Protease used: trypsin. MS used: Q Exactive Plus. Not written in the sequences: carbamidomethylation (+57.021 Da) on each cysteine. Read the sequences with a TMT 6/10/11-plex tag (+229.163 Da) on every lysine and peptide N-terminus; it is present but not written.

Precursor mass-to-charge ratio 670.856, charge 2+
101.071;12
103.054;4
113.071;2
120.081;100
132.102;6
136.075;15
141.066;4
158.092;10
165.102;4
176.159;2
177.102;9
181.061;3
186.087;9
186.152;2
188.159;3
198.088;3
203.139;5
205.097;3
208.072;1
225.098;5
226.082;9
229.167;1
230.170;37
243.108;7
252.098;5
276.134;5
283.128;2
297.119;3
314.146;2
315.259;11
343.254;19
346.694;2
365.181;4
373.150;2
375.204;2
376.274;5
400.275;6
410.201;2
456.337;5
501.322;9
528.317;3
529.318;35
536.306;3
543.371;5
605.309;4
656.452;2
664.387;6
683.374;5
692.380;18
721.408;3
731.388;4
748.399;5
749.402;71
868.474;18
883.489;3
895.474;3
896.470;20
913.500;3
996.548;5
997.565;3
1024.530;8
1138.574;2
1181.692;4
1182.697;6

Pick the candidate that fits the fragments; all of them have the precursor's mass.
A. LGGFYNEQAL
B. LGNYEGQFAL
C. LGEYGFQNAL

Answer: C

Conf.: 99%
Assignments: 101.07 = Q immonium; 120.08 = F immonium; 132.10 = y1; 136.08 = Y immonium; 158.09 = NA-CO internal; 177.10 = GF-CO internal; 186.09 = NA internal; 203.14 = y2; 205.10 = GF internal; 230.17 = cleaved tag; 243.11 = QN internal; 276.13 = FQ internal; 314.15 = QNA internal; 315.26 = a1; 343.25 = b1; 400.28 = b2; 501.32 = a3; 529.32 = b3; 664.39 = a4; 692.38 = b4; 721.41 = a5; 731.39 = b5-H2O; 749.40 = b5; 868.47 = a6; 896.47 = b6; 1024.53 = b7; 1138.57 = b8